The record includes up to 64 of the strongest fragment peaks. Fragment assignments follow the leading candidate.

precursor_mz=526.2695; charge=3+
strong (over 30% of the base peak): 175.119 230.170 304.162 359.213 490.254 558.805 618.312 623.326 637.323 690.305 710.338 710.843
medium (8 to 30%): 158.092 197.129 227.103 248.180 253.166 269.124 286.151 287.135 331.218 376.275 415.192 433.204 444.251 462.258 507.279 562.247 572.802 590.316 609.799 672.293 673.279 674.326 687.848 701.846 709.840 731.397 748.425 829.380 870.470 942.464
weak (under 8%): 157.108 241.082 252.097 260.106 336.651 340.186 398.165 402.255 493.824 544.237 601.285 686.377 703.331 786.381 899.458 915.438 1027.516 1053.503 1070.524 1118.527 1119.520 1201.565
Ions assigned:
- 157.108: y1-H2O
- 158.092: y1-NH3
- 175.119: y1
- 230.170: intact tag
- 260.106: internal-MQ
- 286.151: y2-H2O
- 287.135: y2-NH3
- 304.162: y2
- 331.218: a1
- 336.651: y5-H2O++
- 359.213: b1
- 415.192: y3-H2O
- 433.204: y3
- 444.251: b5++
- 462.258: a2
- 490.254: b2
- 544.237: y4-H2O
- 562.247: y4
- 572.802: b7++
- 590.316: a3
- 601.285: b3-NH3
- 609.799: y9++
- 618.312: b3
- 637.323: b8++
- 672.293: y5-H2O
- 673.279: y5-NH3
- 690.305: y5
- 701.846: b9++
- 731.397: b4
- 829.380: y6-NH3
- 870.470: b5-NH3
- 942.464: y7-NH3
- 1070.524: y8-NH3
- 1201.565: y9-NH3
Putative IDs:
  (+229.16)-EMQLRQEEER, near certain, 99%
Modified residues: a TMT 6/10/11-plex tag on the N-terminus; Formula: C61[13C]4H110N19[15N]O23S; Calculated mass: 1575.7878 Da; Share of listed intensity explained: 68%; Bond coverage: 9 of 9; Species: Homo sapiens; Observed mass: 1575.787 Da

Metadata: The sample derives from Homo sapiens. Conditions of this sample: material: lung tissue; clinical group: never-smoker lung adenocarcinoma without EGFR or ALK alteration; extract: tryptic peptides, high-pH reversed-phase fraction, global proteome; fraction: 13. Peptides were produced with trypsin as the protease. Run on Q Exactive, fragmented with HCD.